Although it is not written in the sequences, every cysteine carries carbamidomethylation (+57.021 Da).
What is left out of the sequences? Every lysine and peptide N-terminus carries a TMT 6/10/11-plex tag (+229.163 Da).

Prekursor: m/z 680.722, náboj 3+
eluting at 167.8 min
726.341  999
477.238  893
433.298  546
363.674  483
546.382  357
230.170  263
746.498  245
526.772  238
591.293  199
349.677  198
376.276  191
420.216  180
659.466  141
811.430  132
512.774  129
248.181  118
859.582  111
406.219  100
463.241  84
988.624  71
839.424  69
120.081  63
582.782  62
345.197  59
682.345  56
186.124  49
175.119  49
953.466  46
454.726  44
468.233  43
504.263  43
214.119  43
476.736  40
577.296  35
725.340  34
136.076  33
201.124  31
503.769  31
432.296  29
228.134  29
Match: DFN(-17.03)HINVELSLLGK - leaning, 70%
Observed mass: 2039.144 Da
Labelled peaks: 120.081 imm(F); 186.124 int. NV-CO; 201.124 int. LS; 214.119 int. NV; 228.134 int. IN; 230.170 cleaved tag; 345.197 b1; 363.674 b4^2; 376.276 y1; 420.216 b5^2; 433.298 y2; 468.233 b6-H2O^2; 477.238 b6^2; 526.772 b7^2; 546.382 y3; 582.782 b8-NH3^2; 591.293 b8^2; 659.466 y4; 682.345 b10-H2O^2; 726.341 b4; 746.498 y5; 811.430 a5; 839.424 b5; 859.582 y6; 953.466 b6; 988.624 y7

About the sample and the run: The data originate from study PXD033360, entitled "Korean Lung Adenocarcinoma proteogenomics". Sample: Homo sapiens. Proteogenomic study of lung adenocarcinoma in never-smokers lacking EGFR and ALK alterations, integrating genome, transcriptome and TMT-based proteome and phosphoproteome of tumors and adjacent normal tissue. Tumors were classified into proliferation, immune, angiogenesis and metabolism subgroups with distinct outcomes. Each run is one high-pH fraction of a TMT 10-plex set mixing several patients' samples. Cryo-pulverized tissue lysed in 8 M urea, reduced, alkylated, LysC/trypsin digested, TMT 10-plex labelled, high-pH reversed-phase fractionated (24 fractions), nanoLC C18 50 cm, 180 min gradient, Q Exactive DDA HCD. Experimental condition: material: lung tissue; clinical group: never-smoker lung adenocarcinoma without EGFR or ALK alteration; extract: tryptic peptides, high-pH reversed-phase fraction, global proteome; fraction: 9. Proteins were digested with trypsin. Measured on Q Exactive (HCD).